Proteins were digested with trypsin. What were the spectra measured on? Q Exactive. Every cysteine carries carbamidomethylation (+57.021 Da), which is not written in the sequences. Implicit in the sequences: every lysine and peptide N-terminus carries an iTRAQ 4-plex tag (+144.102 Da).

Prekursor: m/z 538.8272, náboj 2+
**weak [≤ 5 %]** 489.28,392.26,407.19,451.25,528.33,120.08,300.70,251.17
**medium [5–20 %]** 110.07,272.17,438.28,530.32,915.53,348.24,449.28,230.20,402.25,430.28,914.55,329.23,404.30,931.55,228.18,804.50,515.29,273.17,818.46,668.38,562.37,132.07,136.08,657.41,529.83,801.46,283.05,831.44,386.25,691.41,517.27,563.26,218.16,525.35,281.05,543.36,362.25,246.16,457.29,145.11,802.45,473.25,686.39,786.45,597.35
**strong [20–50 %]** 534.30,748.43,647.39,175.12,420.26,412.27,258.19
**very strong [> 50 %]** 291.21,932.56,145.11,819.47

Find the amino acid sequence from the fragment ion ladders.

The precursor m/z of 538.8272 at charge 2+ translates to a neutral mass of 1075.640 Da.

Stepping through the y ions from the C-terminus, beginning from water plus a proton (19.018):
y1 291.21: +272.19 = K(+144.10)
y2 420.26: +129.05 = E
y3 534.30: +114.04 = N
y4 647.39: +113.09 = L/I
y5 748.43: +101.04 = T
y6 819.47: +71.04 = A
The whole peptide (MH+) lies 257.18 above the last y ion, matching L/I with the terminal +144.10

b series, N-terminal residue first, counted from a proton (1.007):
b1 258.19: +257.18 = L/I with the terminal +144.10
b2 329.23: +71.04 = A
b3 430.28: +101.05 = T
b4 543.36: +113.08 = L/I
b5 657.41: +114.05 = N
b6 786.45: +129.04 = E
From the final b ion to the full peptide (MH+, water subtracted): 272.19 = K(+144.10)

LATLNEK matches; calculated mass 1075.648 Da. Telling L from I takes more than these masses.

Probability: 90%
Annotation: {"y1": 291.21, "y2": 420.26, "y3": 534.30, "y4": 647.39, "y5": 748.43, "y6": 819.47, "b1": 258.19, "b2": 329.23, "b3": 430.28, "b4": 543.36, "b5": 657.41, "b6": 786.45, "y2-H2O": 402.25, "y3-NH3": 517.27, "y6-H2O": 801.46, "y6-NH3": 802.45, "b3-H2O": 412.27, "b4-H2O": 525.35, "a1": 230.20, "prec-H2O(2+)": 529.83, "prec-NH3(2+)": 530.32, "intact tag": 145.11}